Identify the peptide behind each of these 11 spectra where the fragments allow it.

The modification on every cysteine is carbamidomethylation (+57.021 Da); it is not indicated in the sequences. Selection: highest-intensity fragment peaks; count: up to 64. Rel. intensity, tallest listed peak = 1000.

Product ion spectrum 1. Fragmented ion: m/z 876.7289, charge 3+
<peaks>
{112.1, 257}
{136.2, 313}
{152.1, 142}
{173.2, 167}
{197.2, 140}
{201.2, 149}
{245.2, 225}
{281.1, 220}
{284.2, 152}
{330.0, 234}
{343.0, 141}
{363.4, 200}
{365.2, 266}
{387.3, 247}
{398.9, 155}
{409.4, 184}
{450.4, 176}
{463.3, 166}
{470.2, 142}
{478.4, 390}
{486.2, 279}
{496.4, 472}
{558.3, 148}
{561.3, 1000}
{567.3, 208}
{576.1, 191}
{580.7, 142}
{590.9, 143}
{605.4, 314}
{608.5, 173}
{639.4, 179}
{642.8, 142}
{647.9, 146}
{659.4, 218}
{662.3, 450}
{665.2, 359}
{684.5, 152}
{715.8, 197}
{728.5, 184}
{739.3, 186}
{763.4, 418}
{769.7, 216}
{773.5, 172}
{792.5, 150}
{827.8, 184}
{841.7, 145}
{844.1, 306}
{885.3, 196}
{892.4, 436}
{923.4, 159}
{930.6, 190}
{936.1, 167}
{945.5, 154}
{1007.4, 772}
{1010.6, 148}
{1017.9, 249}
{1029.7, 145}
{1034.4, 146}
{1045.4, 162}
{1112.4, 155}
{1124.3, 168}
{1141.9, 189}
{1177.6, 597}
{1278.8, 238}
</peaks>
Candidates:
1. LSIS[Phospho]LPS[Phospho]YESLTGLDETTPTSTR 35%
2. LSIS[Phospho]LPSYES[Phospho]LTGLDETTPTSTR 35%
3. LS[Phospho]ISLPSYES[Phospho]LTGLDETTPTSTR 10%
4. LS[Phospho]ISLPS[Phospho]YESLTGLDETTPTSTR 5%
From protein: Transmembrane protein 51 (TMEM51, Q9NW97)
Fragment ions (first sequence):
y5: 561.3
y5++: 281.1
y6: 662.3
y7: 763.4
y8: 892.4
y9: 1007.4
y11: 1177.6
y18++: 1017.9
b2: 201.2
b5-H3PO4: 496.4
b8-H3PO4: 923.4
b18++ or b19-H3PO4++: 1034.4
precursor-H3PO4+++: 844.1
imm. Y: 136.2

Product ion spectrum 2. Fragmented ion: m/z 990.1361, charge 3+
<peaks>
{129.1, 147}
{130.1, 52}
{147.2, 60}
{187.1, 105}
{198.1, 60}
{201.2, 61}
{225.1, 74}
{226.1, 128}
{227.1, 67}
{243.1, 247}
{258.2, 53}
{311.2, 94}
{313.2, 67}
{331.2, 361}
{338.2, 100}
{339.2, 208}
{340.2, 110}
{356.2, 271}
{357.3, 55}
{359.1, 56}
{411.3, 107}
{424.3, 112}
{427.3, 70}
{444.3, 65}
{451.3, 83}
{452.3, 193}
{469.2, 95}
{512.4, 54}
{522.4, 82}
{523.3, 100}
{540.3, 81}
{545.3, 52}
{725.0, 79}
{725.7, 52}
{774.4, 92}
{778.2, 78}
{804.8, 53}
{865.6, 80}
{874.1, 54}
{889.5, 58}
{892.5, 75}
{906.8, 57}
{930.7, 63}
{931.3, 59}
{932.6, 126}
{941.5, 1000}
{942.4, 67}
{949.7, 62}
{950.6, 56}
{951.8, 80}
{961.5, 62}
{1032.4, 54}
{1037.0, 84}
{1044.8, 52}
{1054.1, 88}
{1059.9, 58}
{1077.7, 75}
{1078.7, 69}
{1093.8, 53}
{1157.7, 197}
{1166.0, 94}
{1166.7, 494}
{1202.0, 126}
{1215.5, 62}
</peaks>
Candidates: unidentified

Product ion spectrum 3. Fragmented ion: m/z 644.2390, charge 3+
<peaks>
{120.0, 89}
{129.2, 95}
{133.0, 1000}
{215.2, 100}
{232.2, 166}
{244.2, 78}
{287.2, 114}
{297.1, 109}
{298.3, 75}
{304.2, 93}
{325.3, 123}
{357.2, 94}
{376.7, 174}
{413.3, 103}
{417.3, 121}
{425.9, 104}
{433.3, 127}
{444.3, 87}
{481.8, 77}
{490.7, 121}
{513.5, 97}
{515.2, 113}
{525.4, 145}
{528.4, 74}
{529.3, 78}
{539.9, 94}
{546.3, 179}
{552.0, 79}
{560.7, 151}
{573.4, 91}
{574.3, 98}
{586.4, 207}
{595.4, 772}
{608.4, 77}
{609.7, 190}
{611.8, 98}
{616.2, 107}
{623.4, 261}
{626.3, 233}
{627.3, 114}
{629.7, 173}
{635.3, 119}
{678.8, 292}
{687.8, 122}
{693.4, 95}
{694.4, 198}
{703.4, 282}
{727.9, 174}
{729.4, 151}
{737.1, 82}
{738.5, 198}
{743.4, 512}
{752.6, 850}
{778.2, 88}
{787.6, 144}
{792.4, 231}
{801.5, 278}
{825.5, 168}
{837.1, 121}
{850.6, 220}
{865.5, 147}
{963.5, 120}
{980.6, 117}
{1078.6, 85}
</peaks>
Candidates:
1. FRIS[Phospho]HELDS[Phospho]AS[Phospho]SEVN 85%
2. FRIS[Phospho]HELDS[Phospho]ASS[Phospho]EVN 10%
Calculated mass: 1929.6948 Da | From protein: Osteopontin (SPP1, P10451) | Order not shown by the fragments: S4-E6, S9-E13
Fragment ions (first sequence):
y1: 133.0
y2: 232.2
y14+++: 595.4
b2: 304.2
b3: 417.3
b6++: 425.9
b7: 963.5
b8: 1078.6
b8++: 539.9
y2-NH3: 215.2
b2-NH3: 287.2
b5-H2O: 703.4
b6-H3PO4: 752.6
b6-H3PO4++: 376.7
b7-H3PO4: 865.5
b7-H3PO4++: 433.3
b8-H3PO4: 980.6
b8-H3PO4++: 490.7
b9-H3PO4++: 574.3
b12-H3PO4++: 737.1
b13-H3PO4++: 801.5
b9++ or b5-H3PO4: 623.4
b11-H3PO4++ or a5: 693.4
b13++ or b6: 850.6
precursor-H3PO4+++: 611.8
imm. F: 120.0

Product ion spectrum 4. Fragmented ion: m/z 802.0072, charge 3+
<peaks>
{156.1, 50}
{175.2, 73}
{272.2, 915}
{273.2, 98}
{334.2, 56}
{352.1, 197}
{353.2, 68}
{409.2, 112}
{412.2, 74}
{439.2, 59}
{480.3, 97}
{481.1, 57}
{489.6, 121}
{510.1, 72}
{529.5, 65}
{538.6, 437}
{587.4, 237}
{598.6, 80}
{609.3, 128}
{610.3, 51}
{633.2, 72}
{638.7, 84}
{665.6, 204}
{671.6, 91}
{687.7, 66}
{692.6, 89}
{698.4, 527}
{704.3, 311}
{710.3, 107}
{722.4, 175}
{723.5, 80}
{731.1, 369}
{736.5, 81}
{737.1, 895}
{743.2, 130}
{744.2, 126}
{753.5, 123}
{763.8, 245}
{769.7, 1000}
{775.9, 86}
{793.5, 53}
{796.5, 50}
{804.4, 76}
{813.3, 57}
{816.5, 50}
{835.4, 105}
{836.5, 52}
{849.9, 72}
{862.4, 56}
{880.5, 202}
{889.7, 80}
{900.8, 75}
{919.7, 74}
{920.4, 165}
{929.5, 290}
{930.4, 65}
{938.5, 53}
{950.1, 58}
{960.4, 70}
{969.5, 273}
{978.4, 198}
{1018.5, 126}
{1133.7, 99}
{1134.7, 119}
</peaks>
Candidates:
1. VDHGAEIITQS[Phospho]PGRS[Phospho]SVAS[Phospho]PR 40%
2. VDHGAEIITQS[Phospho]PGRSS[Phospho]VAS[Phospho]PR 30%
3. VDHGAEIITQSPGRS[Phospho]S[Phospho]VAS[Phospho]PR 10%
4. VDHGAEIIT[Phospho]QSPGRS[Phospho]SVAS[Phospho]PR 5%
From protein: Microtubule-associated protein 2 (MAP2, P11137)
Fragment ions (first sequence):
y1: 175.2
y2: 272.2
y3: 439.2
y10++: 587.4
y19+++: 731.1
b3: 352.1
b4: 409.2
b5: 480.3
b8: 835.4
y4-H3PO4: 412.2
b3-H2O: 334.2
b7-H2O: 704.3
y10-H3PO4++ or y9++: 538.6
y5 or b6: 609.3
b7 or b14-H3PO4++: 722.4
y13-H3PO4++ or y20-H3PO4+++: 736.5
precursor-H3PO4+++: 769.7
b3 13C: 353.2
b8 13C: 836.5

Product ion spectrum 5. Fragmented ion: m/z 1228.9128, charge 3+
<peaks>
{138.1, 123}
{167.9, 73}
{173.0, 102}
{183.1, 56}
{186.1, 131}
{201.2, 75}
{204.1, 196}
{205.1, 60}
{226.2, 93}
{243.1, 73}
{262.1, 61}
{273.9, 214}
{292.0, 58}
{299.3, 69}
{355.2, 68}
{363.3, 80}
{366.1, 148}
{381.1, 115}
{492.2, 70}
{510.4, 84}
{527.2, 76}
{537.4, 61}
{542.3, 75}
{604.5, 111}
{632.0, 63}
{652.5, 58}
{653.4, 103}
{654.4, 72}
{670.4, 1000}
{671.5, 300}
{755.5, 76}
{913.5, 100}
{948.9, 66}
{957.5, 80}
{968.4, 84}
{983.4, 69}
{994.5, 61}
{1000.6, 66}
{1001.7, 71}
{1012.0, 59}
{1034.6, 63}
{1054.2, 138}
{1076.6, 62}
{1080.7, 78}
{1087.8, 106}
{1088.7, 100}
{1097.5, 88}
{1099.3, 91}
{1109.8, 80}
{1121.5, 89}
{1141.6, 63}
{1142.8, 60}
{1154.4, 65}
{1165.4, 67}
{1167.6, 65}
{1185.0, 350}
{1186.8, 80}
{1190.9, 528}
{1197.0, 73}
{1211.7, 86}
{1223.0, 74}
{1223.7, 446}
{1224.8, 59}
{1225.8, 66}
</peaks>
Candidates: no confident match

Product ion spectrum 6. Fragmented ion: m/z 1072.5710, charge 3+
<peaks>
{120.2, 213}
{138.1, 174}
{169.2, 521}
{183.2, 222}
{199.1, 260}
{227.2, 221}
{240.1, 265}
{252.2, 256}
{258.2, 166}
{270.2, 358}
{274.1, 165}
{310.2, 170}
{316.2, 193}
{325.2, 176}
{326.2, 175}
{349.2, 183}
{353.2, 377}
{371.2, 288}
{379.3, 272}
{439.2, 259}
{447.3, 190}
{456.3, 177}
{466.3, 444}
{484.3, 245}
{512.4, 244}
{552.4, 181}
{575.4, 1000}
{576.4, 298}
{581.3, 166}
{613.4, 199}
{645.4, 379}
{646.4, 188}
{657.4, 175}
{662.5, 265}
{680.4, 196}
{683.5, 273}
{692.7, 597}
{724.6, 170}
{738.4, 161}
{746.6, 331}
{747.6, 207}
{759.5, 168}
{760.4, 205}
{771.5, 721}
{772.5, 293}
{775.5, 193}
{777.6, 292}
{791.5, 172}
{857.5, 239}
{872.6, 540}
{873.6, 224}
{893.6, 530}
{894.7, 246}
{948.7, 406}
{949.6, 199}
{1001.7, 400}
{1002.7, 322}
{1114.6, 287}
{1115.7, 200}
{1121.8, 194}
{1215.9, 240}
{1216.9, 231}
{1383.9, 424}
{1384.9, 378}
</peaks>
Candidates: none found

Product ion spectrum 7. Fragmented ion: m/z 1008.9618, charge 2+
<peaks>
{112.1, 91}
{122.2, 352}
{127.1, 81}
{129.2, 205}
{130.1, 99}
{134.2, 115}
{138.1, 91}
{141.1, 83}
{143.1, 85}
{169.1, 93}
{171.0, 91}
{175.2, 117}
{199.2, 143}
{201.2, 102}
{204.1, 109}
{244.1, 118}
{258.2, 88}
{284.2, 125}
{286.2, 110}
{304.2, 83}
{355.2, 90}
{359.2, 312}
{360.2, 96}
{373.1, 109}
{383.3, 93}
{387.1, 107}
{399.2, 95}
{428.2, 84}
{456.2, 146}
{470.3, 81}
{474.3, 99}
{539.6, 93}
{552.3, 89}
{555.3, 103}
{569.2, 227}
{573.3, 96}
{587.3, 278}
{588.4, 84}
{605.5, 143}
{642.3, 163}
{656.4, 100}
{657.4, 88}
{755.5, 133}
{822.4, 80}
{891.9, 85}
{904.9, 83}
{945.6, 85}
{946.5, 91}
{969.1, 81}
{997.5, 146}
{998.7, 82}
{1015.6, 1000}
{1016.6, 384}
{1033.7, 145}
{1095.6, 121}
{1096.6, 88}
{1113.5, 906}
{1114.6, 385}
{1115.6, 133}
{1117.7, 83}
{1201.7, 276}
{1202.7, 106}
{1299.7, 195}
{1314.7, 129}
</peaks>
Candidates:
1. TSSESIISVPASSTSGS[Phospho]PSR 75%
2. TSSESIISVPASS[Phospho]TSGSPSR 5%
3. TSSESIISVPASSTS[Phospho]GSPSR 5%
4. TSSESIISVPASST[Phospho]SGSPSR 5%
From protein: Actin-binding LIM protein 2 (ABLIM2, Q6H8Q1)
Fragment ions (first sequence):
y1: 175.2
y3: 359.2
y9: 945.6
y11: 1113.5
y13: 1299.7
b6: 605.5
y4-H3PO4: 428.2
y11-H3PO4: 1015.6
y13-H3PO4: 1201.7
y14-H3PO4: 1314.7
b2-H2O: 171.0
b3-H2O: 258.2
b4-H2O: 387.1
b5-H2O: 474.3
b6-H2O: 587.3
y3 13C: 360.2
b6-H2O 13C: 588.4
y11 13C: 1114.6
y13-H3PO4 13C: 1202.7

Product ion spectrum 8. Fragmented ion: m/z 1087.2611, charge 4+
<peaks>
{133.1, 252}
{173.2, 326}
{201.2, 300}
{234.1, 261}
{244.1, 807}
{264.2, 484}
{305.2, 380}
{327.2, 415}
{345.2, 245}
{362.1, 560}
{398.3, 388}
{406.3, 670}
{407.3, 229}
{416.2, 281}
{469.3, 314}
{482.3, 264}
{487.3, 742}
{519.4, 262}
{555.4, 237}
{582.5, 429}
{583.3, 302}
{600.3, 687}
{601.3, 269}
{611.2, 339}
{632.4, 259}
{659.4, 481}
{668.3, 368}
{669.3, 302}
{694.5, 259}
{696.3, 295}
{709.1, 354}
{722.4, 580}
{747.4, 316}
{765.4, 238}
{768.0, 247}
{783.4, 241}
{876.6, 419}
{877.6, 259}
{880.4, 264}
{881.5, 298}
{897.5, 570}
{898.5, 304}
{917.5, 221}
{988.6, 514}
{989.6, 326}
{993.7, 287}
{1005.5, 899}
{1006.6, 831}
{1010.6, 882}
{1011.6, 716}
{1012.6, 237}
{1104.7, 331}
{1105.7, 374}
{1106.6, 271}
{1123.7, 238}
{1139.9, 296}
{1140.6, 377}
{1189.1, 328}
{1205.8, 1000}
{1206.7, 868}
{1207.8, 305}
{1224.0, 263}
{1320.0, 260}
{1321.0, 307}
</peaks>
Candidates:
1. DQTAALPLAAEETANLPPS[Phospho]PPPS[Phospho]PASEQTVTVEEDLLTASK 40%
2. DQTAALPLAAEETANLPPS[Phospho]PPPSPASEQT[Phospho]VTVEEDLLTASK 15%
3. DQTAALPLAAEETANLPPS[Phospho]PPPSPAS[Phospho]EQTVTVEEDLLTASK 10%
4. DQTAALPLAAEETANLPPSPPPS[Phospho]PASEQT[Phospho]VTVEEDLLTASK 10%
Fragment ions (first sequence):
y2: 234.1
y3: 305.2
y4: 406.3
y5: 519.4
y6: 632.4
y7: 747.4
y8: 876.6
y9: 1005.5
y10: 1104.7
y11: 1205.8
y24++: 1321.0
b2: 244.1
b3: 345.2
b4: 416.2
b5: 487.3
b6: 600.3
b9: 881.5
b3-H2O: 327.2
y22-H3PO4++ or y21++: 1139.9
y4 13C: 407.3
b6 13C: 601.3
y8 13C: 877.6
y11 13C: 1206.7

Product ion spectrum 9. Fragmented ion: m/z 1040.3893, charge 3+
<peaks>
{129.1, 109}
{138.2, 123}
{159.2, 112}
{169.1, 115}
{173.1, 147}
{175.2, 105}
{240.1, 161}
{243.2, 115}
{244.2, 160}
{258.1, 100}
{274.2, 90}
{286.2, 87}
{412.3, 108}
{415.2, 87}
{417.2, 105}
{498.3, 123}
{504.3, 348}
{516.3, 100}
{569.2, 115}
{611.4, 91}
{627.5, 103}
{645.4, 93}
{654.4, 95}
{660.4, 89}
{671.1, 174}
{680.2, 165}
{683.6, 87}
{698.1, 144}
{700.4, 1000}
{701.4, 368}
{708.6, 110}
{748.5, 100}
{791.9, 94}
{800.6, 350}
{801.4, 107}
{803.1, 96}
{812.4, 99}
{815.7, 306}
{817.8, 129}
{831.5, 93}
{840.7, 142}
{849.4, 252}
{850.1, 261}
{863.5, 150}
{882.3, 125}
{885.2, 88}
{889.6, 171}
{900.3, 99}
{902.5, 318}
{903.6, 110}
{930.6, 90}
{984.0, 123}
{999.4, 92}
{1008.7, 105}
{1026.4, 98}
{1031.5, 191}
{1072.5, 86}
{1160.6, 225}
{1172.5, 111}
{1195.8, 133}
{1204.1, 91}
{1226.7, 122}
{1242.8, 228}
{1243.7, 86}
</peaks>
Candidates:
1. TALETES[Phospho]QDS[Phospho]AEPSGS[Phospho]EEESDPVSLER 40%
2. TALETES[Phospho]QDS[Phospho]AEPS[Phospho]GSEEESDPVSLER 25%
3. TALETES[Phospho]QDSAEPS[Phospho]GS[Phospho]EEESDPVSLER 20%
4. TALETESQDS[Phospho]AEPS[Phospho]GS[Phospho]EEESDPVSLER 5%
From protein: Nestin (NES, P48681)
Fragment ions (first sequence):
y1: 175.2
y3: 417.2
y4: 504.3
y6: 700.4
y7: 815.7
y8: 902.5
y9: 1031.5
y10: 1160.6
y15++: 849.4
b2: 173.1
b4: 415.2
b5: 516.3
b6: 645.4
b7: 812.4
y13-H3PO4++: 708.6
y13-H2O++: 748.5
y18-H3PO4++: 984.0
a3: 258.1
b3 or y2-H2O: 286.2
y15-H3PO4++ or y14++: 800.6
y6 13C: 701.4
y8 13C: 903.6

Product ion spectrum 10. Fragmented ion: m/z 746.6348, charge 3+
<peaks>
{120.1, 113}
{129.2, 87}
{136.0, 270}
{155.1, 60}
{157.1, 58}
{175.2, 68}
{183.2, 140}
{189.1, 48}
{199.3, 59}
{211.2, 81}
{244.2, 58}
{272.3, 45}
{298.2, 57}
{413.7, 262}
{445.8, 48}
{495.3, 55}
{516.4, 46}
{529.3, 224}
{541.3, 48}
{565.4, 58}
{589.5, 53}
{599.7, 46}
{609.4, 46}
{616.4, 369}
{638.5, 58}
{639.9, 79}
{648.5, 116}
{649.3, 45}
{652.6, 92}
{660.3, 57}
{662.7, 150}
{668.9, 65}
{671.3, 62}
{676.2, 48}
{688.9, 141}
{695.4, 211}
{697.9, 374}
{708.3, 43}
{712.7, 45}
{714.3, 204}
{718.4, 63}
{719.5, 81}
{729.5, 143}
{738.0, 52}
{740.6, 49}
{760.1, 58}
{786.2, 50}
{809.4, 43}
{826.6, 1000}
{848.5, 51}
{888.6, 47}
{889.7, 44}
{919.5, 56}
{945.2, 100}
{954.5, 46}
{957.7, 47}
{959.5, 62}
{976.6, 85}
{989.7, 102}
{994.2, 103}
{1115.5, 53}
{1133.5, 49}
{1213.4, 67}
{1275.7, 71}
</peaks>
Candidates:
1. SRSS[Phospho]S[Phospho]VGS[Phospho]SSSYPISPAVSR 20%
2. S[Phospho]RSS[Phospho]SVGS[Phospho]SSSYPISPAVSR 15%
3. S[Phospho]RSSS[Phospho]VGS[Phospho]SSSYPISPAVSR 10%
4. SRSS[Phospho]S[Phospho]VGSS[Phospho]SSYPISPAVSR 10%
Fragment ions (first sequence):
y1: 175.2
y5: 529.3
y6: 616.4
y7: 729.5
y8: 826.6
y8++: 413.7
y9: 989.7
y14++: 738.0
y17++: 954.5
y1-H2O: 157.1
y13-H3PO4++: 660.3
y14-H3PO4++: 688.9
b8-H3PO4++: 445.8
b12-H2O++: 697.9
precursor-H3PO4+++: 714.3
imm. Y: 136.0

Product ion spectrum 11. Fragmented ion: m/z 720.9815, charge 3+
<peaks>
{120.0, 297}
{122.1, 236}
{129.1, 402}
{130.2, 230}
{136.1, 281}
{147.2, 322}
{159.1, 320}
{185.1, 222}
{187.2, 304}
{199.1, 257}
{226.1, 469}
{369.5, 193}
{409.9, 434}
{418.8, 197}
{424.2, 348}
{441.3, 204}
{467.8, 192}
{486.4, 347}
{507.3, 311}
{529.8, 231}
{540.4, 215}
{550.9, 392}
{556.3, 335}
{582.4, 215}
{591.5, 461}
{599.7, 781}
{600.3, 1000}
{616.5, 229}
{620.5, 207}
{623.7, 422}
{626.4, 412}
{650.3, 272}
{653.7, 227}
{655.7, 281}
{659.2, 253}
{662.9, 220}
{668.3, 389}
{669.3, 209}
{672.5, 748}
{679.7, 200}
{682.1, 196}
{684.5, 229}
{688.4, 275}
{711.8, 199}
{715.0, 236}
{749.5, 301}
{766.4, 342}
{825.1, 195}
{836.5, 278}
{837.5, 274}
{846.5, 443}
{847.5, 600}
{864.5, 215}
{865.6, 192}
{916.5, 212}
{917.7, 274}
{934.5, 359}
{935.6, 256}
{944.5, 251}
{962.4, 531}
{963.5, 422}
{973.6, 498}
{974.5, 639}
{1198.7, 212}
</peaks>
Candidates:
1. VSPSKS[Phospho]PSLS[Phospho]PSPPS[Phospho]PLEK 35%
2. VSPSKS[Phospho]PSLSPS[Phospho]PPS[Phospho]PLEK 25%
3. VSPS[Phospho]KSPSLS[Phospho]PSPPS[Phospho]PLEK 10%
4. VSPS[Phospho]KSPSLSPS[Phospho]PPS[Phospho]PLEK 5%
Fragment ions (first sequence):
y1: 147.2
y4: 486.4
y7: 847.5
y8: 934.5
y10++: 599.7
y17+++: 659.2
b2: 187.2
y1-H2O: 129.1
y7-H3PO4: 749.5
y8-H3PO4: 836.5
y8-H2O: 916.5
y8-H3PO4++: 418.8
y10-H3PO4++: 550.9
a2: 159.1
precursor-H2O+++: 715.0
y8 13C: 935.6

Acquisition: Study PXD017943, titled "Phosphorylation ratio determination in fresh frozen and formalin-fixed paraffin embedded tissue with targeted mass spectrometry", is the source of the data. The sample was prepared from Homo sapiens. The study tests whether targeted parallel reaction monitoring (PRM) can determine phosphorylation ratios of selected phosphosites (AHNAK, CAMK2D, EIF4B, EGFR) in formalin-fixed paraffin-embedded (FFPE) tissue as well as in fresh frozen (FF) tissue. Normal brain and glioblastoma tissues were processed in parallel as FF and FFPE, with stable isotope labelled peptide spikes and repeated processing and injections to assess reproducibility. Data acquired on Orbitrap Fusion Lumos. Fragment m/z values are accurate only to about 0.5.